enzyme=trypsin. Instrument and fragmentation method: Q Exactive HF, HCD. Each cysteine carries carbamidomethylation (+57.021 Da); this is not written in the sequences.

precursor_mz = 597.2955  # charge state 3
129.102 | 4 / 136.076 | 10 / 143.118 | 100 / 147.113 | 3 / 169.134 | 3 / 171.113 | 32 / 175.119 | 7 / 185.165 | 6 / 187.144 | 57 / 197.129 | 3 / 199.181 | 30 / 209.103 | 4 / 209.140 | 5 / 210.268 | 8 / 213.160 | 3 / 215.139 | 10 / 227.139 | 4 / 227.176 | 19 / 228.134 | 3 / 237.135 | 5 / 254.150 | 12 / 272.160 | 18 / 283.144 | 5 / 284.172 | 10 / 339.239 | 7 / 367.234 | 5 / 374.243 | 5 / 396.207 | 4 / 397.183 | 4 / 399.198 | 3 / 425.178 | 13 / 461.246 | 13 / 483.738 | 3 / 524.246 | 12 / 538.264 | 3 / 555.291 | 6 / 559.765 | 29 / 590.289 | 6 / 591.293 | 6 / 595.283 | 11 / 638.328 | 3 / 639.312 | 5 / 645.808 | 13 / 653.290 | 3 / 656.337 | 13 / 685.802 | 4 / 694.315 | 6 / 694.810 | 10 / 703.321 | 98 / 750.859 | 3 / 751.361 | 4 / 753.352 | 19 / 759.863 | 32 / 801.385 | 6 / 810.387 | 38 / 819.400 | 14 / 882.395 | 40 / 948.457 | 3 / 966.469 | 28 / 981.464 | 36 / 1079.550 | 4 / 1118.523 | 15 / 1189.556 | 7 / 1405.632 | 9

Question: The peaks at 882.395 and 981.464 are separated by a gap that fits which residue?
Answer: A difference of 99.069 is observed; it matches valine (V), residue mass 99.068.

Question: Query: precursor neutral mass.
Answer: Take the m/z, subtract 1.00728, multiply what remains by 3, and you get 1788.865 Da.

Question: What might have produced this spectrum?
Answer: GITIN[+0.9840]TAHVEYETANR
Probability: 0.99

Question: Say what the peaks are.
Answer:
| m/z | ion |
|---|---|
| 175.119 | y1+ |
| 461.246 | y4+ |
| 590.289 | y5+ |
| 753.352 | y6+ |
| 882.395 | y7+ |
| 981.464 | y8+ |
| 1118.523 | y9+ |
| 559.765 | y9++ |
| 1189.556 | y10+ |
| 595.283 | y10++ |
| 645.808 | y11++ |
| 1405.632 | y12+ |
| 703.321 | y12++ |
| 759.863 | y13++ |
| 810.387 | y14++ |
| 171.113 | b2+ |
| 272.160 | b3+ |
| 751.361 | b14++ |
| 694.315 | y12-H2O++ |
| 694.810 | y12-NH3++ |
| 750.859 | y13-H2O++ |
| 801.385 | y14-H2O++ |
| 254.150 | b3-H2O+ |
| 367.234 | b4-H2O+ |
| 396.207 | b8-H2O++ |
| 143.118 | a2+ |
| 591.293 | precursor-H2O+++ |
| 187.144 | int IT-CO |
| 197.129 | int IT-H2O |
| 209.103 | int AH |
| 209.140 | int HV-CO |
| 215.139 | int IT |
| 237.135 | int HV |
| 425.178 | int N[+0.9840]TAH |
| 136.076 | imm Y |

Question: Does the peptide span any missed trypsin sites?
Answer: Missed cleavages: none.

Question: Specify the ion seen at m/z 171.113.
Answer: The ion observed at m/z 171.113 is b2+. It represents the first 2 residues (GI), charge 1+.